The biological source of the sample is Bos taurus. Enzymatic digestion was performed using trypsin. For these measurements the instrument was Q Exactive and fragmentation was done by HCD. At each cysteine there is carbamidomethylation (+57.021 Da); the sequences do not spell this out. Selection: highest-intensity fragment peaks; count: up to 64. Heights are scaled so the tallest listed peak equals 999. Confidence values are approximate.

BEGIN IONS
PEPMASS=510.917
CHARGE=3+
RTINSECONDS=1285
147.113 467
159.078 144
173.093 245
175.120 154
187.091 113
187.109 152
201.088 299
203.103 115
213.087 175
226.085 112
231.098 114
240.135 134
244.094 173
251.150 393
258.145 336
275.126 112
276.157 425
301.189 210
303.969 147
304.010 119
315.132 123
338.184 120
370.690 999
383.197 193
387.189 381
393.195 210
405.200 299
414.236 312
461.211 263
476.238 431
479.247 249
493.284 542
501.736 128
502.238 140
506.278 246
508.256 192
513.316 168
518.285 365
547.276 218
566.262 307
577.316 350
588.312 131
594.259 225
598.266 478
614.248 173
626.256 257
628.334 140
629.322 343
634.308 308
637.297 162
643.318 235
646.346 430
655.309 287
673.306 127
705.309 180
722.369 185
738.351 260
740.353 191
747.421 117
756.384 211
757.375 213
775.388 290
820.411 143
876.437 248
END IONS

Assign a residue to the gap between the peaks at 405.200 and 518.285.
The interval measures 113.085 and matches leucine or isoleucine (L/I), residue mass 113.084.

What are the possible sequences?
LHSSTETEQIEEK, probability 0.99

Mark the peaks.
- y1, 147.113
- y2, 276.157
- y3, 405.200
- y3 2+, 203.103
- y4, 518.285
- y5, 646.346
- y6, 775.388
- y7, 876.437
- b2, 251.150
- b3, 338.184
- b6, 655.309
- y2-H2O, 258.145
- y3-H2O, 387.189
- y5-H2O, 628.334
- y5-NH3, 629.322
- y6-H2O, 757.375
- b5-H2O, 508.256
- b6-H2O, 637.297
- b7-H2O, 738.351

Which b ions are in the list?
b2, b3 and b6.

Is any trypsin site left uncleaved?
No missed sites.

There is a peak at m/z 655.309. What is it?
The peak at m/z 655.309 comes from b6, that is, the first 6 residues (LHSSTE), charge 1+.

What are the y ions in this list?
y1, y2, y3, y4, y5, y6 and y7.